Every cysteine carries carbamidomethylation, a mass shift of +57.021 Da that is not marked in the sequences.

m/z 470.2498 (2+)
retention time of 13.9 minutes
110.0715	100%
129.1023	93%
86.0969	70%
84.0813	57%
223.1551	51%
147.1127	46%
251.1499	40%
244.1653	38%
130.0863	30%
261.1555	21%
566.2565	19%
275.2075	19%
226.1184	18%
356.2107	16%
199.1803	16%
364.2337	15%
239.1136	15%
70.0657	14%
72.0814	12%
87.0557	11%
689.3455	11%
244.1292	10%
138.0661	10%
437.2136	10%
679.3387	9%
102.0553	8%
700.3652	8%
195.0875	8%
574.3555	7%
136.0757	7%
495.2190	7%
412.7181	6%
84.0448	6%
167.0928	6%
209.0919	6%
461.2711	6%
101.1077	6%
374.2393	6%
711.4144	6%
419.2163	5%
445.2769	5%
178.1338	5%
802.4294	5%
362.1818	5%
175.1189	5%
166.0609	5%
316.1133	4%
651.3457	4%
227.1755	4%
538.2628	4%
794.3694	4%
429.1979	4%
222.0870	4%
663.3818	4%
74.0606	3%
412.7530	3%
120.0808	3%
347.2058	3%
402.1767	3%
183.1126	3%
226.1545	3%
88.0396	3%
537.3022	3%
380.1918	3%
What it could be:
1. HEIDAINK - weak
2. EHIDAINK - very weak
Measured neutral mass: 938.485 Da
Peaks accounted for for the leading candidate: 110.0715 -> imm(H) | 129.1023 -> y1-H2O | 86.0969 -> imm(L/I) | 84.0813 -> imm(K-NH3) | 147.1127 -> y1 | 130.0863 -> y1-NH3 | 261.1555 -> y2 | 566.2565 -> b5 | 239.1136 -> a2 | 87.0557 -> imm(N) | 244.1292 -> y2-NH3 | 679.3387 -> b6 | 102.0553 -> imm(E) | 495.2190 -> b4 | 84.0448 -> imm(E-H2O) | 101.1077 -> imm(K) | 374.2393 -> y3 | 445.2769 -> y4 | 802.4294 -> y7 | 362.1818 -> b3-H2O | 651.3457 -> a6 | 538.2628 -> a5 | 429.1979 -> int EIDA | 88.0396 -> imm(D) | 380.1918 -> b3
Likely co-fragmented peptide: LLHIADKK, charge 2, m/z 469.30; its peaks: 227.1755 -> b2 | 275.2075 -> y2 | 364.2337 -> b3 | 461.2711 -> y4 | 574.3555 -> y5 | 663.3818 -> b6 | 711.4144 -> y6

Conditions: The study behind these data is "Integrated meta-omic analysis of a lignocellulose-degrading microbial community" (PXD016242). Sample conditions: organism: SEM1b microbial consortium (Ruminiclostridium thermocellum, Coprothermobacter proteolyticus, Methanothermobacter thermautotrophicus and others); material: cells from culture; medium: spruce cellulose medium; time: 23 h. Enzyme: trypsin. MS instrument: Q Exactive | fragmentation: HCD.